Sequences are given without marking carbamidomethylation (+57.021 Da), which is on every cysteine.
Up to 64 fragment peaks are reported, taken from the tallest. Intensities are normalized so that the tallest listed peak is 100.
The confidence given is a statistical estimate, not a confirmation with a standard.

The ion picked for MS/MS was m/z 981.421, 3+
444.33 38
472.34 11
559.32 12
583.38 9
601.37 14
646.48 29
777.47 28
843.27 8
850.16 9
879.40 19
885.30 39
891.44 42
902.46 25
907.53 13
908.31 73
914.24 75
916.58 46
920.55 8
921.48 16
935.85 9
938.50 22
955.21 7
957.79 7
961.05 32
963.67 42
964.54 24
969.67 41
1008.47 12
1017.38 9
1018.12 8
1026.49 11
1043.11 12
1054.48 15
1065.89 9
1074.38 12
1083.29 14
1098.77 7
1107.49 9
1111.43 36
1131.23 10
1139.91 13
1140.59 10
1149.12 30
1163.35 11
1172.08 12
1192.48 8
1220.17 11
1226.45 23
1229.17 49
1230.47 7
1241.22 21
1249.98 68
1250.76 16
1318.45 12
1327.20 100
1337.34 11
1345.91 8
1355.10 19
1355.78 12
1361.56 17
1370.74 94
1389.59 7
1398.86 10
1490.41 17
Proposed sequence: TTSPVNEEDNKNEEEDGYNMSDPISK - secure, 99%
Modifications: none | Calculated monoisotopic mass: 2941.2407 Da | Intensity explained: 61% | Backbone bonds with an ion: 16 of 25 | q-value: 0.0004 | Source protein: Cleavage factor two protein 2 (CFT2, Q12102) | Location: 581-606 | Precursor neutral mass: 2941.241 Da
Assigned peaks:
444.33 38 y4
472.34 11 ?
559.32 12 y5
583.38 9 b6-NH3
601.37 14 ?
646.48 29 y6
777.47 28 y7
843.27 8 ?
850.16 9 ?
879.40 19 ?
885.30 39 y23^3+
891.44 42 y8
902.46 25 ?
907.53 13 b16-H2O^2+
908.31 73 ?
914.24 75 y24^3+
916.58 46 b16^2+
920.55 8 ?
921.48 16 ?
935.85 9 ?
938.50 22 ?
955.21 7 ?
957.79 7 ?
961.05 32 ?
963.67 42 ?
964.54 24 ?
969.67 41 ?
1008.47 12 ?
1017.38 9 ?
1018.12 8 ?
1026.49 11 b18^2+
1043.11 12 y18^2+
1054.48 15 y9
1065.89 9 ?
1074.38 12 ?
1083.29 14 b19^2+
1098.77 7 ?
1107.49 9 y19^2+
1111.43 36 y10
1131.23 10 ?
1139.91 13 ?
1140.59 10 ?
1149.12 30 b20^2+
1163.35 11 ?
1172.08 12 y20^2+
1192.48 8 b21^2+
1220.17 11 y21-H2O^2+
1226.45 23 y11
1229.17 49 y21^2+
1230.47 7 ?
1241.22 21 b22-H2O^2+
1249.98 68 b22^2+
1250.76 16 ?
1318.45 12 ?
1327.20 100 y23^2+
1337.34 11 ?
1345.91 8 ?
1355.10 19 b24^2+
1355.78 12 ?
1361.56 17 ?
1370.74 94 y24^2+
1389.59 7 b25-H2O^2+
1398.86 10 b25^2+
1490.41 17 ?

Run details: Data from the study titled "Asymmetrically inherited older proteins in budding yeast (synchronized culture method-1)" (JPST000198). The sample originates from Saccharomyces cerevisiae. Conditions of this sample: material: daughter cells; treatment: alpha-factor synchronization; time: one cell cycle after G1 release; fraction: fraction 2. The digest was prepared with trypsin. Acquisition instrument: LTQ Orbitrap. MS2 resolution: low (0.5 m/z tolerance).